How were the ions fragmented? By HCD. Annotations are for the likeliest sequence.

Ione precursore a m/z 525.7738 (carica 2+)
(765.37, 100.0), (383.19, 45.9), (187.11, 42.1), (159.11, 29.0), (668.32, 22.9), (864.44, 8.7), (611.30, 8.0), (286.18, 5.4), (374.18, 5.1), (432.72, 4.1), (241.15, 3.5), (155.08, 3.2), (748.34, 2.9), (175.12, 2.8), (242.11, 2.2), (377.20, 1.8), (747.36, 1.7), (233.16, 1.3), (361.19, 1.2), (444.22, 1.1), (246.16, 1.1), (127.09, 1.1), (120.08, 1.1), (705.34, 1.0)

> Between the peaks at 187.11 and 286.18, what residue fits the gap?
gap=99.07; residue=valine (V); residue mass=99.07

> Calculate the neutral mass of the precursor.
With 1.00728 as the proton mass, (m/z − 1.00728) × 2 = 1049.533 Da.

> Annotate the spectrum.
y7 (765.37), y7^2 (383.19), b2 (187.11), a2 (159.11), y6 (668.32), y8 (864.44), y5 (611.30), b3 (286.18), y7-H2O^2 (374.18), y8^2 (432.72), internal-PG (155.08), y7-NH3 (748.34), y1 (175.12), internal-PGS (242.11), y3 (377.20), y7-H2O (747.36), y2 (246.16), internal-PG-CO (127.09), Imm-F (120.08)

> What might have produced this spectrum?
SVVPGSFMAR
Probability correct: 99%

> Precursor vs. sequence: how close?
By calculation the m/z is 525.7737, which means an error of +0.2 ppm.